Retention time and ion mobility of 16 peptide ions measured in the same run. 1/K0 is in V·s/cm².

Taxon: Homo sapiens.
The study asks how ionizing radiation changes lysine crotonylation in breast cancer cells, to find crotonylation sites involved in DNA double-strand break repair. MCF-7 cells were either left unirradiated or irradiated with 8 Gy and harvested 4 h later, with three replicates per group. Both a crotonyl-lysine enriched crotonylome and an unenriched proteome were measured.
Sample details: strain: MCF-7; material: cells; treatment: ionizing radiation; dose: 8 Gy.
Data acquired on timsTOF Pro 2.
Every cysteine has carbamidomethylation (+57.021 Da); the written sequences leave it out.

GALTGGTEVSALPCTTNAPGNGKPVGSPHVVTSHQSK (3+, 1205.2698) RT 27.7 min; 1/K0 = 1.173
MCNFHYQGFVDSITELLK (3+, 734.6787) RT 79.3 min; 1/K0 = 0.916
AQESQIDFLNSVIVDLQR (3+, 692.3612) RT 81.8 min; 1/K0 = 0.935
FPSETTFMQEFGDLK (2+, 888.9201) RT 71.5 min; 1/K0 = 1.119
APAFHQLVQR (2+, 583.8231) RT 12.9 min; 1/K0 = 0.934
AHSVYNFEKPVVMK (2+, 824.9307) RT 20.8 min; 1/K0 = 1.120
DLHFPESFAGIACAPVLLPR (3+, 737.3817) RT 79.6 min; 1/K0 = 0.924
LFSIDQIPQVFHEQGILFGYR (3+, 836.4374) RT 82.6 min; 1/K0 = 0.969
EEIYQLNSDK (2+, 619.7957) RT 17.7 min; 1/K0 = 0.925
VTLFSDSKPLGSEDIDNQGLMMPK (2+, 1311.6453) RT 58.7 min; 1/K0 = 1.349
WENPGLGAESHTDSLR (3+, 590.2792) RT 24.1 min; 1/K0 = 0.892
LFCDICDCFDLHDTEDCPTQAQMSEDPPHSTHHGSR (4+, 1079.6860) RT 41.4 min; 1/K0 = 1.068
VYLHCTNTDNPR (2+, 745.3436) RT 6.4 min; 1/K0 = 1.050
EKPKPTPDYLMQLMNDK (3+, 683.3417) RT 46.3 min; 1/K0 = 0.874
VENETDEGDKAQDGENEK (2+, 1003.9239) RT 3.6 min; 1/K0 = 1.133
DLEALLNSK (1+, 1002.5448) RT 44.7 min; 1/K0 = 1.205